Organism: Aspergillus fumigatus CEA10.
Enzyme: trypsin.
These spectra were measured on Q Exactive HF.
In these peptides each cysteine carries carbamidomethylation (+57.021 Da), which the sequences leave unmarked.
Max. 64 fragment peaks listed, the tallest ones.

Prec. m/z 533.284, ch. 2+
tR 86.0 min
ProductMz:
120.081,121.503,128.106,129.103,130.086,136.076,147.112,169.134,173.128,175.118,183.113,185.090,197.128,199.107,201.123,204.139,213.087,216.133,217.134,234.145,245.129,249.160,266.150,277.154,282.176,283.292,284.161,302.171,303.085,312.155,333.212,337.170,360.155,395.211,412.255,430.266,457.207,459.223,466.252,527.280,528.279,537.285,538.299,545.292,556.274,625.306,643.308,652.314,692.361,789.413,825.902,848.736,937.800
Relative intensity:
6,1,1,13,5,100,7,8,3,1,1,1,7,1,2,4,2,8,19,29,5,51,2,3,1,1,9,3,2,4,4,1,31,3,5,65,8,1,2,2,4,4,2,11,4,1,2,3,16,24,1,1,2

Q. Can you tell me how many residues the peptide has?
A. 9 residues long.

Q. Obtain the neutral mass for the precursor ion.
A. The value is 1064.553 Da, the product of (m/z − 1.00728) and 2.

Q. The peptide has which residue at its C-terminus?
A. Lysine (K)

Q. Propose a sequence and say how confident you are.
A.
1) YIPFDPVSK - 99%

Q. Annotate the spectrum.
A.
- F immonium, 120.08
- y1-18, 129.10
- y1-17, 130.09
- Y immonium, 136.08
- y1, 147.11
- int(PV-28), 169.13
- int(DP-28), 185.09
- int(PV), 197.13
- int(DP), 213.09
- y2-18, 216.13
- int(PF-28), 217.13
- y2, 234.15
- int(PF), 245.13
- a2, 249.16
- int(PVS-18), 266.15
- b2, 277.15
- int(PVS), 284.16
- int(DPV), 312.16
- y3, 333.21
- int(PFD), 360.16
- y7^2+, 395.21
- y4-18, 412.26
- y4, 430.27
- int(PFDP), 457.21
- int(FDPV), 459.22
- y5-18, 527.28
- y5, 545.29
- int(PFDPV), 556.27
- int(PFDPVS), 643.31
- y6, 692.36
- y7, 789.41

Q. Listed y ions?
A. y1, y2, y3, y4, y5, y6 and y7.

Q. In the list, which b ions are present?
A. b2.

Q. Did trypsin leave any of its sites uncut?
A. None were missed.